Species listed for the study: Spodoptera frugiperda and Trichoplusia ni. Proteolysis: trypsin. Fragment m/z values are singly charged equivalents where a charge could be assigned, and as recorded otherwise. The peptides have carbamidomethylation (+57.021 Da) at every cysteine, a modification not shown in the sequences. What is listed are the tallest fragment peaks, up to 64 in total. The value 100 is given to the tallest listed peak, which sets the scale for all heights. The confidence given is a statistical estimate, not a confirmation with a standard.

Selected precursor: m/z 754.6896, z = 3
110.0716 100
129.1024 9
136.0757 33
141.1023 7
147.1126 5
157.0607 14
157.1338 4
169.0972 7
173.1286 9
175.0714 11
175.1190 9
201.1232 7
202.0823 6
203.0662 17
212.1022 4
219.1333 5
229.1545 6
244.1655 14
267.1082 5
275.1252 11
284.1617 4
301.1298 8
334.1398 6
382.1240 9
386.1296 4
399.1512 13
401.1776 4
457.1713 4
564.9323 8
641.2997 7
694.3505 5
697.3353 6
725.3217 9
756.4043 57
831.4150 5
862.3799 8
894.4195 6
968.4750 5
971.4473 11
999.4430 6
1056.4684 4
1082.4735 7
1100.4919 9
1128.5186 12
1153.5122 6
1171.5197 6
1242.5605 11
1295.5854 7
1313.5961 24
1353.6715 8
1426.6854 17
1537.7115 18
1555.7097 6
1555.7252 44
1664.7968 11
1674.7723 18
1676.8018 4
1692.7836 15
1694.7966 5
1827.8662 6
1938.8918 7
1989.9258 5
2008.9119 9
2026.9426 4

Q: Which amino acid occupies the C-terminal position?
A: S, that is, serine.

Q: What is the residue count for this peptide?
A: The peptide has 21 residues.

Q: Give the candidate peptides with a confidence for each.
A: SDNSALHHHTAAALEHYTSIS, 0.99

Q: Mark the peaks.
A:
110.0716  Imm-H
1555.7252  b15
136.0757  Imm-Y
1313.5961  b13
203.0662  b2
1426.6854  b14
1692.7836  b16
1242.5605  b12
275.1252  HH internal
1664.7968  a16
971.4473  a9
175.0714  a2
1100.4919  b10
725.3217  b7
862.3799  b8
301.1298  HY internal
1938.8918  b18-18
201.1232  y2-18
1295.5854  b13-18
1082.4735  b10-18
1171.5197  b11
202.0823  NS internal
1153.5122  b11-18
999.4430  b9
219.1333  y2
267.1082  EH internal
386.1296  b4-18
457.1713  b5-18

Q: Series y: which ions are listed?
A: y2.

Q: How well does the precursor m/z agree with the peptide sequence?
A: The theoretical value, m/z 754.6893, yields a relative error of +0.4 ppm.

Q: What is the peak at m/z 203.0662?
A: m/z: 203.0662 | Ion: b2 | Description: the first 2 residues (SD), charge 1+

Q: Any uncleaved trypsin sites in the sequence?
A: None were missed.